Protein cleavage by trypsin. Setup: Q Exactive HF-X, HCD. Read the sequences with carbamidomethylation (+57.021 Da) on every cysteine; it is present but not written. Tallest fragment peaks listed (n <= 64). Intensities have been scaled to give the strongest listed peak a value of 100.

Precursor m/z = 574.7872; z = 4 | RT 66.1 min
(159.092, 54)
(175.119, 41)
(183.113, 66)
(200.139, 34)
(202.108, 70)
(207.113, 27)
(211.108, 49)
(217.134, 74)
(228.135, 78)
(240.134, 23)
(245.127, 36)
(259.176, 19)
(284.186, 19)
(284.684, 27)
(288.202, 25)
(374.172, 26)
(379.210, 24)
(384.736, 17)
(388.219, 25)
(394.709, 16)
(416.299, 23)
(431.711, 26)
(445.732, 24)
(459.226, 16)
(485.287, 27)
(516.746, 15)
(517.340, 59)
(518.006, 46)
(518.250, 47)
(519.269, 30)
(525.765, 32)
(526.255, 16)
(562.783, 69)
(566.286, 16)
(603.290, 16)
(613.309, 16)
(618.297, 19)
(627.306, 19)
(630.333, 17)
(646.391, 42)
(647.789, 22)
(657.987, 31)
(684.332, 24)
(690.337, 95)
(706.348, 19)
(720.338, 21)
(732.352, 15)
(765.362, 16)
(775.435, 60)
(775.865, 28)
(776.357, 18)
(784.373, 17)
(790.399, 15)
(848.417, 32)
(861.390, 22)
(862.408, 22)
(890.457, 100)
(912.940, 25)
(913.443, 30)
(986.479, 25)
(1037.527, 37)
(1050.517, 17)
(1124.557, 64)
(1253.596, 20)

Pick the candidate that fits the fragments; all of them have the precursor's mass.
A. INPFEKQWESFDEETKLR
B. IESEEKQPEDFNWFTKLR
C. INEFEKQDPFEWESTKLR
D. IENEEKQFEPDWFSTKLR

It's A: INPFEKQWESFDEETKLR. Matching b and y ions: 24 for A, 6 for B, 7 for C and 5 for D.

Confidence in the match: 99%
Peak assignments: imm W 159.092; y1 175.119; a2 200.139; b2-NH3 211.108; internal PF-CO 217.134; b2 228.135; internal PF 245.127; y4++ 259.176; y2 288.202; internal PFE 374.172; y6-H2O++ 379.210; y6++ 388.219; y3 416.299; y7++ 445.732; y4 517.340; y16++++ 518.006; y8++ 519.269; y9++ 562.783; y10-H2O++ 618.297; y10++ 627.306; y5 646.391; y15+++ 657.987; y16+++ 690.337; y11++ 720.338; y6 775.435; y12-NH3++ 775.865; y12++ 784.373; y13++ 848.417; y7 890.457; y14++ 912.940; y14++ isotope 913.443; y15++ 986.479; y8 1037.527; y9 1124.557; y10 1253.596